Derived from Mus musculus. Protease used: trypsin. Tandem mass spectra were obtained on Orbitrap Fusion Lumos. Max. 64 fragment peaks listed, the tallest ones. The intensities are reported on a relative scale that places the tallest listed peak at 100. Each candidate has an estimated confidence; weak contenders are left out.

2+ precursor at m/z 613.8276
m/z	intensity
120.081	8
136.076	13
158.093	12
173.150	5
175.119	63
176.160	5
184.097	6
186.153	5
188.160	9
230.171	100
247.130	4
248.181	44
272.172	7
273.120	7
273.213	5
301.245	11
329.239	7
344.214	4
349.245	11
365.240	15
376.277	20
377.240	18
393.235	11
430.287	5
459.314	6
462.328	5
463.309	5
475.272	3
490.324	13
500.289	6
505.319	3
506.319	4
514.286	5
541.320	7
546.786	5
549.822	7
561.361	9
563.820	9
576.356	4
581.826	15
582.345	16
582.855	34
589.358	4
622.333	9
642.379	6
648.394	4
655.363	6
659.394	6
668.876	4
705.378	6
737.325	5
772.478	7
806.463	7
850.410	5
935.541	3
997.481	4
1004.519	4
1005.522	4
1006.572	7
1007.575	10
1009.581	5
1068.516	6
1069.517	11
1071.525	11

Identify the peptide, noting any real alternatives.
(tmt)-FIASTGMDR
Probability correct: 99%

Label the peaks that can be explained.
imm F = 120.081; y_1-NH3 = 158.093; y_1 = 175.119; tag ion = 230.171; y_2-NH3 = 273.120; a_1 = 349.245; b_1 = 377.240; a_2 = 462.328; b_2 = 490.324; b_3 = 561.361; b_4 = 648.394; y_7 = 737.325; b_6 = 806.463; y_8 = 850.410

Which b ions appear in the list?
b1, b2, b3, b4 and b6.

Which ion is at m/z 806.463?
The ion b_6 accounts for m/z 806.463: the first 6 residues (FIASTG), charge 1+.

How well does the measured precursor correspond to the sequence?
We calculate m/z 613.8237, so the error is +6.4 ppm.